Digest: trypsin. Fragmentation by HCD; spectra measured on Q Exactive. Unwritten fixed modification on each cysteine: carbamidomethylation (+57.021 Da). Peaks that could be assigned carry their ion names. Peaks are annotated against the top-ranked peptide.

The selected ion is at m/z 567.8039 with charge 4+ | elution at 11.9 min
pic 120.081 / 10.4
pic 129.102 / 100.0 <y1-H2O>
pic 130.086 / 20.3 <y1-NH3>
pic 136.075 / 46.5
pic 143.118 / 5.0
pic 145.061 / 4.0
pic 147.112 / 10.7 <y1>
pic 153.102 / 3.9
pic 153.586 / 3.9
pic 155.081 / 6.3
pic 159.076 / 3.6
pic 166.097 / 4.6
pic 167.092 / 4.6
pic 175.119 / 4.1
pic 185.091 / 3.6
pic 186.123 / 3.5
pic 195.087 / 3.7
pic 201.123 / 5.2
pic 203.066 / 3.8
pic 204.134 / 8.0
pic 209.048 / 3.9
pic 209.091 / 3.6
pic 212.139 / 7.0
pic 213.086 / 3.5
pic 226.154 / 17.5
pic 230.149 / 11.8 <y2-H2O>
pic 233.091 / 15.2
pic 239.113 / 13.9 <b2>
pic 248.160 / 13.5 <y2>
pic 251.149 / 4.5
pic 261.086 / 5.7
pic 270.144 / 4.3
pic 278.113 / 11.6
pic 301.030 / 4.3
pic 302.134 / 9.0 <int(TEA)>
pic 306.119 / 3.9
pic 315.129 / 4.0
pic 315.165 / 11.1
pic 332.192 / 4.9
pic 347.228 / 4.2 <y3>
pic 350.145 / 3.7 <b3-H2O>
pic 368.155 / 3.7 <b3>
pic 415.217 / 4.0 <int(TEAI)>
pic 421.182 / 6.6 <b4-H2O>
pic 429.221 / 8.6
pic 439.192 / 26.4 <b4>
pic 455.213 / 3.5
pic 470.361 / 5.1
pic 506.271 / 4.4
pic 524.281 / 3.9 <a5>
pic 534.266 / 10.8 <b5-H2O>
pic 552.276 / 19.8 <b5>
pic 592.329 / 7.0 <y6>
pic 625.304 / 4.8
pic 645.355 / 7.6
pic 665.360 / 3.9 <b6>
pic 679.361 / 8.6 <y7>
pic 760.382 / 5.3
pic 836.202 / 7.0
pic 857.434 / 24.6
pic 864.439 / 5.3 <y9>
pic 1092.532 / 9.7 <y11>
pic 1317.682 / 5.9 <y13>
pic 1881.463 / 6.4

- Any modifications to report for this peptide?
  No modification to report.

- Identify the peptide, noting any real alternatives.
  1. HTEAILGTKPKPMGQSGSTVTK (prob. 99%)

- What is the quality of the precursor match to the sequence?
  Theoretical m/z 567.8059; mass error -3.5 ppm.

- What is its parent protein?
  Putative succinyl-diaminopimelate desuccinylase (dapE, Q1Q1P1, Kuenenia stuttgartiensis), residues 327 to 348.

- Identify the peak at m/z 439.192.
  The ion b4 gives the peak at m/z 439.192; it corresponds to the first 4 residues (HTEA), charge 1+.